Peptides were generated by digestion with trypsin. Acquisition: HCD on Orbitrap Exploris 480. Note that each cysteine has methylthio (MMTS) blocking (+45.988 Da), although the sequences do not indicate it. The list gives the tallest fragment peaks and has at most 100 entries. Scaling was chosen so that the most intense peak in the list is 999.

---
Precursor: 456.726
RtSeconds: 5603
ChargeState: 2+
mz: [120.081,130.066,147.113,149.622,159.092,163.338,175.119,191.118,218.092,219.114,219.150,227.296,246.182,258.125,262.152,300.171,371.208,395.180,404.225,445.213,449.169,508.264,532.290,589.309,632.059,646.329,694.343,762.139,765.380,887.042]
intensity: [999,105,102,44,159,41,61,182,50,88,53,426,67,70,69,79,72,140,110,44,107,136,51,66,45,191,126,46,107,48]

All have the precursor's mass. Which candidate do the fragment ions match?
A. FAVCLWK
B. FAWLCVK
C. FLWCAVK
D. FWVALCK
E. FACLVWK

FAWLCVK, choice B. Matched b and y ions by option: 4 for A, 7 for B, 3 for C, 2 for D and 4 for E.

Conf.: near certain
Fragment annotation:
immonium F 120.081
y1 147.113
immonium W 159.092
a2 191.118
b2 219.114
y2 246.182
internal-AW 258.125
internal-WL 300.171
internal-AWL 371.208
y3 395.180
internal-WLC 449.169
y4 508.264
y5 694.343
y6 765.380